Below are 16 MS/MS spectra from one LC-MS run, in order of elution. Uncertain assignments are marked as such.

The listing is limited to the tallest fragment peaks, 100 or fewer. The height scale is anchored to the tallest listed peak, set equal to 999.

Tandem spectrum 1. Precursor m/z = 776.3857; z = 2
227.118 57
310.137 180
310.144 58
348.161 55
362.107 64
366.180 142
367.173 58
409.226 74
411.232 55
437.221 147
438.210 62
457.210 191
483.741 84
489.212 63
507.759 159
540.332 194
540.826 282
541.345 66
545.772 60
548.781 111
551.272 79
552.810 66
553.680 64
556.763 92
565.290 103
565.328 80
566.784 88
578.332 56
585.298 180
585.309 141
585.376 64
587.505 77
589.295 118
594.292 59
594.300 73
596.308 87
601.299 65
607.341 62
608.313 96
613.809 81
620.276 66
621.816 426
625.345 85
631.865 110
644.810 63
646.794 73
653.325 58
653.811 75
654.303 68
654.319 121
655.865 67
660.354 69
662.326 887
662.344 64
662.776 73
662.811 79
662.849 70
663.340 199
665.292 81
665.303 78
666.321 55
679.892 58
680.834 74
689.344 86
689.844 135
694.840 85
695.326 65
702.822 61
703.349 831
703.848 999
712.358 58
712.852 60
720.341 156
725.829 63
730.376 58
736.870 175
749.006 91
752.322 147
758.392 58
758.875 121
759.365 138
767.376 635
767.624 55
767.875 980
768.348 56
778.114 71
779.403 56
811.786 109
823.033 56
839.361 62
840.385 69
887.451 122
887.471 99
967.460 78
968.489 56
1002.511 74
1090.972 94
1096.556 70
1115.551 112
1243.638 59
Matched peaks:
y2 +YQ	310.137
y3 +F	457.210
y4 +K	585.298
y7 +SSK	887.471
y9 +NN	1115.551
y11 2+ +HA	662.326
b3 +LDH	366.180
b4 +A	437.221
b6 +NN	665.303
b7 +S	752.322
b8 +S	839.361
b9 +K	967.460
b11 2+ +KF	621.816
b12 2+ +Y	703.349
y11-H2O 2+	653.325
y11-NH3 2+	653.811
b3-H2O	348.161
b12-NH3 2+	694.840
precursor-H2O 2+	767.376
precursor-NH3 2+	767.875
b12 2+ isotope	703.848
Peptide matches:
  LDHANNSSKKFYQ | 0.99
PTMs: none
Precursor mass error: +5.9 ppm

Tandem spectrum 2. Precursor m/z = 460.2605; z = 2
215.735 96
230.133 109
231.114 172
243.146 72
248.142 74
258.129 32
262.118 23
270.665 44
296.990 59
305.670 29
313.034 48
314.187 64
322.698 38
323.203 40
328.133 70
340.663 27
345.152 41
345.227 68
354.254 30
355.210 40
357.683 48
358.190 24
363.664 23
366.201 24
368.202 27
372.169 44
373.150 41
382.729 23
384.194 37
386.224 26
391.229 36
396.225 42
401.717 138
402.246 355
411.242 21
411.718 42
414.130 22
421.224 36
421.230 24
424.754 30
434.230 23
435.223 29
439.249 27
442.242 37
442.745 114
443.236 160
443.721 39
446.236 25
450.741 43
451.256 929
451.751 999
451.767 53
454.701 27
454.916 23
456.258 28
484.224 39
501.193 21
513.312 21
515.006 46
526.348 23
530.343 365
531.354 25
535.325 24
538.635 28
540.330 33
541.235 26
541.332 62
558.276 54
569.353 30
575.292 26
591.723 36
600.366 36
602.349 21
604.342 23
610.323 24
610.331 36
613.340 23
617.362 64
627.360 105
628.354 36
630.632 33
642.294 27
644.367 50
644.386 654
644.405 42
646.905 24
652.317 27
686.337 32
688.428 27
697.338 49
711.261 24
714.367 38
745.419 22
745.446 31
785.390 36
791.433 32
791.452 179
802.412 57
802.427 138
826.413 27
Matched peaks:
y3 +RLG	345.227
y4 +G	402.246
y5 +K	530.343
y6 +N	644.386
y6 2+	322.698
y7 +F	791.452
y7 2+	396.225
b5	575.292
b6 2+ +R	366.201
y5-NH3	513.312
y6-NH3	627.360
y6-NH3 2+	314.187
b3-H2O	372.169
b3-NH3	373.150
b5-NH3	558.276
b6-NH3	714.367
b6-NH3 2+	357.683
a2	248.142
precursor-H2O 2+	451.256
precursor-NH3 2+	451.751
internal NK	243.146
internal FN	262.118
Peptide matches:
  QFNKGRLG | 0.95
PTMs: none
Precursor mass error: +3.1 ppm

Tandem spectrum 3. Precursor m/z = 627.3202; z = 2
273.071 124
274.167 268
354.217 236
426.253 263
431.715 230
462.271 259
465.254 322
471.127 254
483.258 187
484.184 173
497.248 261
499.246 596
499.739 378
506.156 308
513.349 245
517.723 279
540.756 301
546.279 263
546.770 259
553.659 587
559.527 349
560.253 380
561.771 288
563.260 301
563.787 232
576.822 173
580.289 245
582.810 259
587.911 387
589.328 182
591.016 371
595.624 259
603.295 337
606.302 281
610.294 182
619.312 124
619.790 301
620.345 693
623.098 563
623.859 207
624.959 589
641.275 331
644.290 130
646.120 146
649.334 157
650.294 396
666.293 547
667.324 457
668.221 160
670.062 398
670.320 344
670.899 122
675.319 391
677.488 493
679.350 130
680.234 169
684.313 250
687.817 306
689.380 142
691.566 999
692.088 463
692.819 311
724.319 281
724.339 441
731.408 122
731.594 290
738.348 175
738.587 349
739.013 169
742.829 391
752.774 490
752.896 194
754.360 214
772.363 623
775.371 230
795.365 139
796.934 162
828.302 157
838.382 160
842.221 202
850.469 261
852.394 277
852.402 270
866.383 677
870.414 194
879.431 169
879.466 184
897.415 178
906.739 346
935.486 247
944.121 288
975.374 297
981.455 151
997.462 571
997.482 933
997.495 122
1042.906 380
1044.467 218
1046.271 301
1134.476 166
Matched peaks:
y5	675.319
y6 +P	772.363
y8 +PQ	997.482
y8 2+	499.246
y9 2+ +Q	563.260
b3 +KQP	354.217
b7	879.431
b8 2+ +N	497.248
b9 2+ +E	561.771
y6-H2O	754.360
b4-NH3	465.254
b7-NH3 2+	431.715
Peptide matches:
  KQPQPYHNEL | 0.70

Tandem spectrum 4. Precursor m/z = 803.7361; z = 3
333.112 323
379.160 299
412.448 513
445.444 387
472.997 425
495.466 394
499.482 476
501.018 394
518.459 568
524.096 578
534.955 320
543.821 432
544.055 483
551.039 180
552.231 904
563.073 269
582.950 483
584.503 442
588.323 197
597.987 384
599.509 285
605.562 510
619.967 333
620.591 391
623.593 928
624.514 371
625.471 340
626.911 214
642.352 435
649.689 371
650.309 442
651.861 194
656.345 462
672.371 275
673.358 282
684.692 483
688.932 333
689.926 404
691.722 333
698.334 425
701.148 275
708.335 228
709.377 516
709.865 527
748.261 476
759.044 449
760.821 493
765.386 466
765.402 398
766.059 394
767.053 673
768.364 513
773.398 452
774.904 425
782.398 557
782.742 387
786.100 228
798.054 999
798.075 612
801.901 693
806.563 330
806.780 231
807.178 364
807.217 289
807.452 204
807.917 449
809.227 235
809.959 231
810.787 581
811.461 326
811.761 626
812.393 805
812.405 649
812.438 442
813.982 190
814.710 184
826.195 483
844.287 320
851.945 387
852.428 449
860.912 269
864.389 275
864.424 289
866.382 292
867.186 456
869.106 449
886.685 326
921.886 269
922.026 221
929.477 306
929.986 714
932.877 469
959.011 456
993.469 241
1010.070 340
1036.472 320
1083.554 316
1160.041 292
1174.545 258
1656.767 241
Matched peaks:
y5	552.231
y6 +R	708.335
y8 +GV	864.424
y9 +E	993.469
y20 2+	1083.554
b6	672.371
b10 2+	543.821
b14 2+	773.398
b15 2+ +G	801.901
b17 2+ +VR	929.477
y16-NH3 2+	860.912
b12-H2O 2+	642.352
precursor-NH3 3+	798.054
Peptide matches:
  DKGDKKTITVSQDEGVRPSTTM[Oxidation] | 0.90
PTMs: oxidation on M22
Precursor mass error: +0.5 ppm

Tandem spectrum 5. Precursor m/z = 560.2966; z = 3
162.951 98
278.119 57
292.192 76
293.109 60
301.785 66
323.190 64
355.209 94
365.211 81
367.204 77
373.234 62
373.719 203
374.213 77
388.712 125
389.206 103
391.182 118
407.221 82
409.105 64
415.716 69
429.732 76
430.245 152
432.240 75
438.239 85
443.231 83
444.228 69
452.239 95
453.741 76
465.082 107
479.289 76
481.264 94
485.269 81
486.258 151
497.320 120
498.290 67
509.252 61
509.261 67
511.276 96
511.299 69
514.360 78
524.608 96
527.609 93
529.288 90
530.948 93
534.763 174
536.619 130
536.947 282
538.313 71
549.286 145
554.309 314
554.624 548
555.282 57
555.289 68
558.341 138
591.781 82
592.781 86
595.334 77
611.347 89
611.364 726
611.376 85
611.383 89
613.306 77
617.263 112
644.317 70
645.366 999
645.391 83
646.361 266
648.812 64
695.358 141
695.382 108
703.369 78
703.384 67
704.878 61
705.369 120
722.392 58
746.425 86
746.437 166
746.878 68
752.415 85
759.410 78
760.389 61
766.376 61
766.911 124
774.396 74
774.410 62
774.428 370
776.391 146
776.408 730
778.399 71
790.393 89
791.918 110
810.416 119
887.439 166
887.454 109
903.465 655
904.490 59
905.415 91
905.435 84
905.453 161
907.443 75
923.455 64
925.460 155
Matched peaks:
y4	430.245
y5 +K	558.341
y6 +S	645.366
y6 2+	323.190
y7 +M	776.408
y7 2+	388.712
y8 +E	905.453
y9 2+ +Y	534.763
y10 2+ +N	591.781
y12 2+ +LI	704.878
b5	497.320
b6 +N	611.364
b7 +Y	774.428
b8 +E	903.465
b8 2+	452.239
b12 2+	703.369
y8-H2O	887.439
y8-H2O 2+	444.228
y13-NH3 2+	774.410
b4-NH3	367.204
b8-H2O 2+	443.231
b9-NH3 2+	509.252
a7	746.437
precursor-NH3 3+	554.624
Peptide matches:
  GGRLINYEMSKRPSA | 0.99
PTMs: none
Precursor mass error: +3.5 ppm

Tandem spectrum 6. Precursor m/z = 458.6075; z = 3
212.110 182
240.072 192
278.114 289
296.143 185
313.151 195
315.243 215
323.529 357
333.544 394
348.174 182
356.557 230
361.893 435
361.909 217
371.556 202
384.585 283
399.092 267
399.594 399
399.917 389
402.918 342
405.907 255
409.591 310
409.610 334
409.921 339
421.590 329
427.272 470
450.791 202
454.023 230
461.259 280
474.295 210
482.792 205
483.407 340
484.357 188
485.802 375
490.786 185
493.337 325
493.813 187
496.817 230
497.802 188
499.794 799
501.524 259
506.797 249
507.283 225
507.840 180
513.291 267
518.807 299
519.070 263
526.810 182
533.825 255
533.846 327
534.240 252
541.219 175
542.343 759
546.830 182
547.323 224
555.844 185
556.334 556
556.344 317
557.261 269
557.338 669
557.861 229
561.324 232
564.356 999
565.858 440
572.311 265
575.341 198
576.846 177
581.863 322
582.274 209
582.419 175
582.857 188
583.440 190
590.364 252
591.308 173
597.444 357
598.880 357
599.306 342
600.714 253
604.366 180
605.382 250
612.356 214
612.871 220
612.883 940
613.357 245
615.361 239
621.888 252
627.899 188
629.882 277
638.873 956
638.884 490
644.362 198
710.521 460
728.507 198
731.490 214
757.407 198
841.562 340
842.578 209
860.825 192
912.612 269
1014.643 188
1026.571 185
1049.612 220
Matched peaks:
y6	731.490
y10 2+	581.863
y11 2+ +N	638.873
b3 +PNT	313.151
b9 2+	499.794
b10 2+ +L	556.334
b11 2+ +L	612.883
y11-H2O 2+	629.882
b9-H2O 2+	490.786
b10-H2O 2+	547.323
b11-NH3 2+	604.366
Peptide matches:
  PNTAMKKKVLLM | 0.99
PTMs: none
Precursor mass error: +5.2 ppm

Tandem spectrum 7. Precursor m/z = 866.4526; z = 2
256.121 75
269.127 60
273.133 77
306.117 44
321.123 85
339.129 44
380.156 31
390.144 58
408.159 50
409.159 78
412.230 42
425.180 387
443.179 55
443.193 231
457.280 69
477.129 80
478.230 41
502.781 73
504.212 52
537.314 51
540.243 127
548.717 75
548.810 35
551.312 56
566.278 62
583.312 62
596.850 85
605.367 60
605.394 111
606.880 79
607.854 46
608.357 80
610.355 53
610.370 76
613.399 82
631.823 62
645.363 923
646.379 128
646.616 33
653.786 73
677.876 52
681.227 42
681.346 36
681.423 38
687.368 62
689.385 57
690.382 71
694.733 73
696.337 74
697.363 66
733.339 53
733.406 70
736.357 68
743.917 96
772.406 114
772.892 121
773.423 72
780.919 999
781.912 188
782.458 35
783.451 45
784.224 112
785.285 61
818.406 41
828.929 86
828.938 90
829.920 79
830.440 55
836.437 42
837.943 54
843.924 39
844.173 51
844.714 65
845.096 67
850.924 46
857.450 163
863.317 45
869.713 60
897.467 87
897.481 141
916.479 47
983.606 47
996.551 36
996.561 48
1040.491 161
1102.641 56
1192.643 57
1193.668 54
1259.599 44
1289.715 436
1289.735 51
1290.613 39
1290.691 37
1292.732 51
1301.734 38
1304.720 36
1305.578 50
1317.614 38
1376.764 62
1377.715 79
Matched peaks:
y6	610.370
y8 +TA	782.458
y9 +D	897.481
y10 +V	996.551
y12 2+ +PV	596.850
y13 +P	1289.715
y13 2+	645.363
y14 +S	1376.764
y16 2+ +PS	780.919
y17 2+ +N	837.943
b3 +GNP	269.127
b5 +SS	443.193
b6 +P	540.243
b8 +PV	736.357
b13	1259.599
b16 2+ +GKV	772.406
b17 2+ +L	828.938
b4-NH3	339.129
b5-H2O	425.180
b9-NH3	818.406
precursor-H2O 2+	857.450
internal PVVDTA	583.312
Peptide matches:
  GNPSSPPVVDTAHGKVLG | 0.99
PTMs: none
Precursor mass error: -2.6 ppm

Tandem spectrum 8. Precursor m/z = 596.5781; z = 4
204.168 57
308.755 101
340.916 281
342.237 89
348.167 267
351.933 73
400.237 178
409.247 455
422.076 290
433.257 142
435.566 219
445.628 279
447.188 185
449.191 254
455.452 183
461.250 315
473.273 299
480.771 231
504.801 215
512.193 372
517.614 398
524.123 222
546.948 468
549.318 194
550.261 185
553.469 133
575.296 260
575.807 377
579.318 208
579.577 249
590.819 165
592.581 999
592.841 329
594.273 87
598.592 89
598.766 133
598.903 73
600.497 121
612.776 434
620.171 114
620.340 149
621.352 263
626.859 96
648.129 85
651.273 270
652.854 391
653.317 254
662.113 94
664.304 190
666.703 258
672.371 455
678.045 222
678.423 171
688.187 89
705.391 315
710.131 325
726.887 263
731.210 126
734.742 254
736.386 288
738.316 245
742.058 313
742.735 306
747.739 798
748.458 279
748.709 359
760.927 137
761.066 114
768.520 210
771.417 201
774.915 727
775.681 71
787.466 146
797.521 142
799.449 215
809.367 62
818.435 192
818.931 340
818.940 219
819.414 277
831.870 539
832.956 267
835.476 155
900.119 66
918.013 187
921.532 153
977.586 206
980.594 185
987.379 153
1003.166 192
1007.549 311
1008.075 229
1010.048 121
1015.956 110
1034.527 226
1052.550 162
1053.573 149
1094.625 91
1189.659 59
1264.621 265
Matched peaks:
y8	977.586
y10 +PD	1189.659
y11 2+ +D	652.854
y11 3+	435.566
y13 2+ +PF	774.915
y14 2+ +S	818.435
y17 2+ +HLK	1007.549
y19 3+ +QV	747.739
y20 3+ +A	771.417
b6	620.340
b7 +K	748.458
b8 +S	835.476
b18 3+	678.045
b20 3+ +GI	734.742
y14 2+ isotope	818.931
y14 2+ isotope	818.940
Peptide matches:
  AAQVHLKSPFDPDNKRVKGIY | 0.99
PTMs: none
Precursor mass error: +1.0 ppm

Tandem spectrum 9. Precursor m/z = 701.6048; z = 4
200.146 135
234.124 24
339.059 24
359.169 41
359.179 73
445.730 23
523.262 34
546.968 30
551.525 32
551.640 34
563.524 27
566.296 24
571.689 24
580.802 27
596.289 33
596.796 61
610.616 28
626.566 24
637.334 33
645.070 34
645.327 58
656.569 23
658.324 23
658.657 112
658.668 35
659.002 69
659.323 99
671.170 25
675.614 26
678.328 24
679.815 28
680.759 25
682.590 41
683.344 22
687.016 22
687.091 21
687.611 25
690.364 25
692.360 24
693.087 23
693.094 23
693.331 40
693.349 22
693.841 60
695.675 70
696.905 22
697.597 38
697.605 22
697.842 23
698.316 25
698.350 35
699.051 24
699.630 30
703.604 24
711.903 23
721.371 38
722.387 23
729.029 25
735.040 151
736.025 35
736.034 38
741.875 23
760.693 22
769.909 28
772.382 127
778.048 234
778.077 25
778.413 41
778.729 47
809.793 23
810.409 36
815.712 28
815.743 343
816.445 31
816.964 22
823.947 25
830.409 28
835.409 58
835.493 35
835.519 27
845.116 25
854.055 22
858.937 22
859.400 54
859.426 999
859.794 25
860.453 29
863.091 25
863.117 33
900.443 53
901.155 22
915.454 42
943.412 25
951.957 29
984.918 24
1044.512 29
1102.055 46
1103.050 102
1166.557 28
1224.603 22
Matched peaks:
y6	721.371
y8 +HW	1044.512
y9 2+ +F	596.289
y18 2+	1102.055
y18 3+	735.040
y19 2+ +E	1166.557
y19 3+	778.048
y20 3+ +I	815.743
y21 3+ +M	859.426
b3 +NIM	359.179
b6 +IEP	698.350
Peptide matches:
  NIMIEPQSTRKAQDFHWLTRSNM | 0.90
PTMs: none
Precursor mass error: +7.4 ppm

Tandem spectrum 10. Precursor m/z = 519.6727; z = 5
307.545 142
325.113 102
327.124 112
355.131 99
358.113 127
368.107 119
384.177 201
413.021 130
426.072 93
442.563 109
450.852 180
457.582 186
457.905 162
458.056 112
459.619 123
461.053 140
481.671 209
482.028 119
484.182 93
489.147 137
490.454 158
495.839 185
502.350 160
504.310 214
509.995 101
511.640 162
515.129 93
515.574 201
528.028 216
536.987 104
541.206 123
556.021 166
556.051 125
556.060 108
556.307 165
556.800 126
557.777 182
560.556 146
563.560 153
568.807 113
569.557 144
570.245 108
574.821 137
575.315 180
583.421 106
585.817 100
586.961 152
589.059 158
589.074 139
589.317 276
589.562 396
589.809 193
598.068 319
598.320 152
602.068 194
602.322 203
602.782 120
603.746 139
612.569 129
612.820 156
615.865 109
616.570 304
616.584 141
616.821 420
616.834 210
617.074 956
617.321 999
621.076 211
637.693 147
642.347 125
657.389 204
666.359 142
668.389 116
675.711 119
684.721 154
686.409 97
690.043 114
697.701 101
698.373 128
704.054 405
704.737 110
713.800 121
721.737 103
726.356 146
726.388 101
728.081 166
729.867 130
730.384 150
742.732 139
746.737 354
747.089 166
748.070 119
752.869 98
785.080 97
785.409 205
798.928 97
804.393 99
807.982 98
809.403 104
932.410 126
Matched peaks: no ion series assigned
Peptide matches: none found

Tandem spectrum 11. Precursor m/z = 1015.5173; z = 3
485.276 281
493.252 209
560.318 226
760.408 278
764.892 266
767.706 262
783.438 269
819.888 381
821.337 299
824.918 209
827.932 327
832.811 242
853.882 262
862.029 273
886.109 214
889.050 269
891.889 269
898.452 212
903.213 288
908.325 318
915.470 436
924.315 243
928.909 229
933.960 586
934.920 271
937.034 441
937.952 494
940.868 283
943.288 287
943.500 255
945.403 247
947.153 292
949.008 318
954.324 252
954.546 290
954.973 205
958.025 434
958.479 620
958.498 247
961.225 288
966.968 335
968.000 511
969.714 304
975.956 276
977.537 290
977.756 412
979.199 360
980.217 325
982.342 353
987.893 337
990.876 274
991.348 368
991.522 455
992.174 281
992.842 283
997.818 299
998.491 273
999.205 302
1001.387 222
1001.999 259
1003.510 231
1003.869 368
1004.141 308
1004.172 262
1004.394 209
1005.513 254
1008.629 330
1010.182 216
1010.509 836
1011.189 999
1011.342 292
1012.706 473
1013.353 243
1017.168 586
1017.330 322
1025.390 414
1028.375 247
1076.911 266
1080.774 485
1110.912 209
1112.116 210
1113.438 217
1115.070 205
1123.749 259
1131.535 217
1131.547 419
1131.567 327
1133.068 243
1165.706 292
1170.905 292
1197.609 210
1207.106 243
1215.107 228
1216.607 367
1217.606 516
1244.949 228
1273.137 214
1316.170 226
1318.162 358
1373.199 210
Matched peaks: no ion series assigned
Peptide matches: unknown

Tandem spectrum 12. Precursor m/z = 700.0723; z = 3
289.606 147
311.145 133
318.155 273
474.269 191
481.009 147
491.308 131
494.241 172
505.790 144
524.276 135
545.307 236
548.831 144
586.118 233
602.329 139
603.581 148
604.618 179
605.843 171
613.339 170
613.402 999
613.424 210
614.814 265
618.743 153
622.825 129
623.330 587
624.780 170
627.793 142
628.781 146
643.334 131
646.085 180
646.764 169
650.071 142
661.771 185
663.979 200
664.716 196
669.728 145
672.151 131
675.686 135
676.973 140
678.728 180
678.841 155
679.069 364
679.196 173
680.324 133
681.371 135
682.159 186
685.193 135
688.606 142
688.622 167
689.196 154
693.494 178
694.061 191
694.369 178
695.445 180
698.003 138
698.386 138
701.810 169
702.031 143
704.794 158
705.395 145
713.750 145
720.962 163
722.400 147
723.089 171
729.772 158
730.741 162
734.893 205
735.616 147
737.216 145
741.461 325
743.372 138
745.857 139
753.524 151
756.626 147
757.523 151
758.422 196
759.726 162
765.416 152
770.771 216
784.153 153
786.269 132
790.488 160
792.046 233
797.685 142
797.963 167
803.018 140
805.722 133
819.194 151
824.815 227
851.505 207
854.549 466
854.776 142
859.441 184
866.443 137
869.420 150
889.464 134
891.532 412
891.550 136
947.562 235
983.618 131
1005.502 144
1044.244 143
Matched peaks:
y6	613.402
y7 +Q	741.461
y8 +L	854.549
y17 2+	947.562
b8	889.464
b11 2+ +NLQ	622.825
b13-NH3 2+	734.893
precursor-H2O 3+	694.061
Peptide matches:
  M[Oxidation]GLAMKLQNLQLQPGKAKL | 0.50
  MGLAM[Oxidation]KLQNLQLQPGKAKL | 0.40
Positional isomers that this scan does not fully resolve.

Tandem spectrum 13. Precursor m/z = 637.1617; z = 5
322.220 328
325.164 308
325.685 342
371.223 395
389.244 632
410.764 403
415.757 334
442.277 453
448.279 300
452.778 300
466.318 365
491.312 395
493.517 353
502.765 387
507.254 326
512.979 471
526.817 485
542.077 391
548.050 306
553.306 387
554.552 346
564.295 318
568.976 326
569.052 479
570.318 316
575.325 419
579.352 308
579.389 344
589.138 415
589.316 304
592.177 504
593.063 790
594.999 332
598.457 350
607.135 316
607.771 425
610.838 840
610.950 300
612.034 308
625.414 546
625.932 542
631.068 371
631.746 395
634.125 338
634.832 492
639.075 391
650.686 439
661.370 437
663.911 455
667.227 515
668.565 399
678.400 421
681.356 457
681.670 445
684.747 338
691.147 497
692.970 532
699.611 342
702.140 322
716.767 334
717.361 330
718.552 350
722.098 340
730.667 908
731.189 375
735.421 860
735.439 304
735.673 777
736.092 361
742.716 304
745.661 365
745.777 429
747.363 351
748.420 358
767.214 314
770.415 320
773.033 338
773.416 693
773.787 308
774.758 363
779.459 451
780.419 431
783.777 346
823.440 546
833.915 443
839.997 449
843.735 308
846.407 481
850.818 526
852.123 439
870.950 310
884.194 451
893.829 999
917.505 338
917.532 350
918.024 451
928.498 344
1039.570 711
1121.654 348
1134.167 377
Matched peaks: no ion series assigned
Peptide matches: unassigned

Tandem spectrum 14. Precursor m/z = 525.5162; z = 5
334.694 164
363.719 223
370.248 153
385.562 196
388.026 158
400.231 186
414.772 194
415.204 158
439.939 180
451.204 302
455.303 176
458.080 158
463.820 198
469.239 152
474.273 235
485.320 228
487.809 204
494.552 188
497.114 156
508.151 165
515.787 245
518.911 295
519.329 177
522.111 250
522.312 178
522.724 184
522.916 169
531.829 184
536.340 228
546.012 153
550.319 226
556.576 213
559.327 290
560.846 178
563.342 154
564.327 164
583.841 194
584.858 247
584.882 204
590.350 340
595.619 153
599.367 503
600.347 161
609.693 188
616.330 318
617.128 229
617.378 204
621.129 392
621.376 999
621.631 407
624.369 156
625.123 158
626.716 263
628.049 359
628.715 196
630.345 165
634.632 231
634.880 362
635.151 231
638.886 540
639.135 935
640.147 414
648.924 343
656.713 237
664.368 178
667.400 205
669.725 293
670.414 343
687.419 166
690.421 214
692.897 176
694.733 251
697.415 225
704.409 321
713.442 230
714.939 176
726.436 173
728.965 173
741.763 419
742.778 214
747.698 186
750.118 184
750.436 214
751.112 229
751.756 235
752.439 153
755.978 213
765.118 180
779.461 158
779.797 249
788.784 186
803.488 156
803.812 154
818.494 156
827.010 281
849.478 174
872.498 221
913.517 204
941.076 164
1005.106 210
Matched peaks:
y8 2+	463.820
y10 2+ +EL	584.882
y11 2+ +K	648.924
y12 2+ +E	713.442
y14 2+ +QV	827.010
y16 2+ +LD	941.076
y17 2+ +K	1005.106
y17 3+	670.414
b10 2+	550.319
b11 3+ +V	400.231
b12 2+ +E	664.368
b15 2+ +KEL	849.478
b20 3+	751.112
b21 3+ +L	788.784
y8-NH3 2+	455.303
y14-NH3 2+	818.494
b5-H2O	469.239
precursor-NH3 5+	522.111
precursor-NH3 5+ isotope	522.312
Peptide matches:
  AASKEKKLDQVEKELLRVGQLLK | 0.90
PTMs: none
Precursor mass error: +0.5 ppm

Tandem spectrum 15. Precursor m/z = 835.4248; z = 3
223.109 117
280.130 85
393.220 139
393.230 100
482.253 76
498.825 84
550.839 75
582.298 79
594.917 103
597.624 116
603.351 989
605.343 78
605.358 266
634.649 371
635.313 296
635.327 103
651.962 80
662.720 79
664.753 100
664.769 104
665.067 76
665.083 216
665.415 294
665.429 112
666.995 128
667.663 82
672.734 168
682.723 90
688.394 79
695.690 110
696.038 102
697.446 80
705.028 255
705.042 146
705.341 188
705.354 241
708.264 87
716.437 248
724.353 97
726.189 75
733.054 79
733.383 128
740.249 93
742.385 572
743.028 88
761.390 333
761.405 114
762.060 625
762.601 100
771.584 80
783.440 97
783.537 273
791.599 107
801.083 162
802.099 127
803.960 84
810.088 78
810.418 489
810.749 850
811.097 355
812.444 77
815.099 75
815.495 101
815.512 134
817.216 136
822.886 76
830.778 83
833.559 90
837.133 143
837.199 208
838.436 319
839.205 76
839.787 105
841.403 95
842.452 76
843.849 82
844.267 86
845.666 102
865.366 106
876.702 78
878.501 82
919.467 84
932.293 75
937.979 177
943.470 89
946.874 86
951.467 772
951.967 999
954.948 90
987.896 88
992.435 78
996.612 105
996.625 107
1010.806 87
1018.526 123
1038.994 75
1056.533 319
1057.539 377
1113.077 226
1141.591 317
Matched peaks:
y2 +FG	223.109
y3 +G	280.130
y4 +L	393.220
y6 +PI	603.351
y7 +I	716.437
b12 2+	724.353
b16 2+	951.467
b18 2+ +PI	1056.533
b19 2+ +L	1113.077
b20 2+ +G	1141.591
b16 2+ isotope	951.967
Peptide matches:
  [Acetyl]-M[Oxidation]DSKQQTVRLSDGHFIPILGFG | 0.90
PTMs: acetylation on the N-terminus and oxidation on M1
Precursor mass error: -0.1 ppm

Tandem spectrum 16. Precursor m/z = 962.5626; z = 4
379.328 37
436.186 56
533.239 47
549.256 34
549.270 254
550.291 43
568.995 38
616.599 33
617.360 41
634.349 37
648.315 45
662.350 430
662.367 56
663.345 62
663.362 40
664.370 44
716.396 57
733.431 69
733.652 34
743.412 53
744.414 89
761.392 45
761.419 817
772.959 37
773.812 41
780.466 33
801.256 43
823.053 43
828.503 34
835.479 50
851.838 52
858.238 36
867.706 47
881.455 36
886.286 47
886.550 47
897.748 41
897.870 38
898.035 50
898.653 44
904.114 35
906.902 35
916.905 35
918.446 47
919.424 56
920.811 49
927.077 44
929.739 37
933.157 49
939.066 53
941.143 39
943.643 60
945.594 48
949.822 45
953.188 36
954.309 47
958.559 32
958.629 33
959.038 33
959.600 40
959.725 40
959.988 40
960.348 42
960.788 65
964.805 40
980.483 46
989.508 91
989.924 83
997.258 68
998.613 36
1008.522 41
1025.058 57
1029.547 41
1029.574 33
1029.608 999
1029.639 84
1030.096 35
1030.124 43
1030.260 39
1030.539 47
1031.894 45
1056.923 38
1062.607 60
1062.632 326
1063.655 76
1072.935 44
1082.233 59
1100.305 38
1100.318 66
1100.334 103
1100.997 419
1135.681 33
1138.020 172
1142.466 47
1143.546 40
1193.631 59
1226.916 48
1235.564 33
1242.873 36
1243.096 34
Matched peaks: no ion series assigned
Peptide matches: none found

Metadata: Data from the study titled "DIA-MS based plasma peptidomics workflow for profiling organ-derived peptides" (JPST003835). The specimen is from Mus musculus. The sample: material: liver; extract: endogenous peptide extract. Was there a digestion step? No, the peptides were measured without protease treatment. The mass spectrometer was timsTOF HT.